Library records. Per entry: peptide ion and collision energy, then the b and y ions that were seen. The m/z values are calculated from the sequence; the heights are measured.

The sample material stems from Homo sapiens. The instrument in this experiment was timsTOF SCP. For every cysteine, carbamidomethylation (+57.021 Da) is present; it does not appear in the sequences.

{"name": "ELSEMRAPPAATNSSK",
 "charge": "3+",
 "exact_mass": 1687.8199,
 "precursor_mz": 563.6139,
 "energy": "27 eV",
 "mz_values": [243.134, 388.201, 436.727, 457.724, 472.246, 536.267, 550.296, 607.305, 615.817, 678.342, 680.338, 723.854, 728.348, 775.394, 780.396, 817.387, 872.447],
 "intensity_values": [608, 646, 556, 571, 383, 819, 774, 849, 999, 616, 721, 623, 961, 413, 390, 428, 571],
 "annotation": ["b2", "y8++", "y9++", "b8++", "y10++", "y5", "y11++", "y6", "y12++", "y7", "y13++", "y14++", "b14++", "y8", "y15++", "b7", "y9"]}

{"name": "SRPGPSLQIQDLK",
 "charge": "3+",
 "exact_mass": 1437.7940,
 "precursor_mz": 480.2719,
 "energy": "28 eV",
 "mz_values": [260.197, 375.224, 398.215, 412.225, 495.267, 503.282, 582.299, 616.366, 695.383, 744.425, 823.442, 936.526, 944.541],
 "intensity_values": [287, 287, 528, 553, 348, 319, 999, 422, 454, 442, 233, 250, 78],
 "annotation": ["y2", "y3", "b4", "b8++", "b5", "y4", "b6", "y5", "b7", "y6", "b8", "b9", "y8"]}

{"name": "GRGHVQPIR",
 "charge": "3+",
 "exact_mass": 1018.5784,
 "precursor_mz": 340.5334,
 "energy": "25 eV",
 "mz_values": [271.151, 288.203, 318.172, 385.256, 408.210, 507.279, 513.314, 612.383],
 "intensity_values": [493, 244, 378, 764, 999, 41, 378, 309],
 "annotation": ["b3", "y2", "b6++", "y3", "b4", "b5", "y4", "y5"]}

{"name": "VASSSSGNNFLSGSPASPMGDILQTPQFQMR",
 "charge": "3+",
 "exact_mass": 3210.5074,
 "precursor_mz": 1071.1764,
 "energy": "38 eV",
 "mz_values": [258.145, 306.159, 345.177, 403.703, 432.209, 434.218, 454.226, 518.256, 519.241, 574.798, 581.286, 631.340, 690.305, 709.345, 717.364, 804.348, 806.398, 831.411, 874.927, 907.445, 951.417, 958.971, 1002.487, 1030.998, 1035.504, 1064.501, 1074.514, 1131.056, 1148.588, 1204.590, 1295.586, 1463.676],
 "intensity_values": [721, 443, 312, 794, 429, 473, 44, 463, 312, 531, 370, 731, 356, 385, 429, 239, 999, 809, 414, 717, 687, 307, 292, 400, 512, 517, 327, 312, 336, 278, 141, 307],
 "annotation": ["b3", "y2", "b4", "y6++", "b5", "y3", "y7++", "y8++", "b6", "y9++", "y4", "y10++", "b8", "y5", "y12++", "b9", "y6", "y14++", "y15++", "y7", "b10", "y17++", "y18++", "y19++", "y8", "b11", "y20++", "y21++", "y9", "y22++", "b14", "b16"]}

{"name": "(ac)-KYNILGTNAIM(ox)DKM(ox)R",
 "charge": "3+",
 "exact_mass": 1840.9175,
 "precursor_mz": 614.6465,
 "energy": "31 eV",
 "mz_values": [283.142, 561.303, 641.318, 696.845, 697.860, 754.882, 946.499],
 "intensity_values": [999, 839, 417, 708, 651, 377, 697],
 "annotation": ["y4++", "b4", "y11++", "b12++", "y12++", "y13++", "b8"]}

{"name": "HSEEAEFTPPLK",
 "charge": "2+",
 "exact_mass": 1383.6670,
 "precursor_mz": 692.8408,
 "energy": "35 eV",
 "mz_values": [225.098, 354.141, 357.250, 454.302, 483.183, 554.221, 555.350, 683.263, 702.419, 830.332, 902.498, 931.379, 1031.541, 1160.583, 1247.615],
 "intensity_values": [497, 519, 316, 999, 423, 474, 68, 316, 248, 56, 277, 322, 254, 288, 260],
 "annotation": ["b2", "b3", "y3", "y4", "b4", "b5", "y5", "b6", "y6", "b7", "y8", "b8", "y9", "y10", "y11"]}

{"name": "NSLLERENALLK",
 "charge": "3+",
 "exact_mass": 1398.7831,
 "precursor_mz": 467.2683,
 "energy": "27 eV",
 "mz_values": [260.197, 421.722, 422.256, 486.777, 543.319, 558.361, 599.861, 643.377, 687.404, 843.505],
 "intensity_values": [77, 798, 968, 968, 999, 705, 844, 410, 743, 287],
 "annotation": ["y2", "b7++", "y7++", "y8++", "y9++", "y5", "y10++", "y11++", "y6", "y7"]}

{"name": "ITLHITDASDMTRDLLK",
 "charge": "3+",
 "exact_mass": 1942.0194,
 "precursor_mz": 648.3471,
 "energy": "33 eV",
 "mz_values": [260.197, 373.281, 438.752, 465.282, 539.782, 575.300, 578.366, 644.409, 683.338, 739.880, 745.457, 785.880, 794.441, 808.409, 842.422, 864.951, 865.478, 876.497, 991.524, 1078.556],
 "intensity_values": [697, 638, 993, 795, 506, 513, 710, 480, 959, 999, 381, 933, 394, 703, 782, 408, 342, 585, 579, 289],
 "annotation": ["y2", "y3", "y7++", "b4", "y9++", "y10++", "b5", "y5", "y12++", "y13++", "y6", "b14++", "b7", "y14++", "b15++", "y15++", "b8", "y7", "y8", "y9"]}

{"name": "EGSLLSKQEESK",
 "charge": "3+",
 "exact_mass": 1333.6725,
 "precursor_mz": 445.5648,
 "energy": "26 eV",
 "mz_values": [234.145, 274.103, 363.187, 374.695, 387.187, 418.211, 422.232, 474.753, 492.230, 531.295, 574.812, 603.322, 620.289, 748.384, 835.416, 948.500],
 "intensity_values": [370, 495, 39, 254, 146, 999, 284, 715, 469, 409, 366, 426, 202, 280, 336, 538],
 "annotation": ["y2", "b3", "y3", "y6++", "b4", "y7++", "b8++", "y8++", "y4", "y9++", "y10++", "y11++", "y5", "y6", "y7", "y8"]}

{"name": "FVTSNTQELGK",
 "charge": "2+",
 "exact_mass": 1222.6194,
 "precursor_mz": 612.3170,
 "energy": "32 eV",
 "mz_values": [247.144, 317.218, 348.192, 435.224, 446.261, 574.320, 675.367, 789.410, 876.442, 977.490, 1076.558],
 "intensity_values": [999, 577, 492, 668, 929, 697, 148, 563, 711, 535, 317],
 "annotation": ["b2", "y3", "b3", "b4", "y4", "y5", "y6", "y7", "y8", "y9", "y10"]}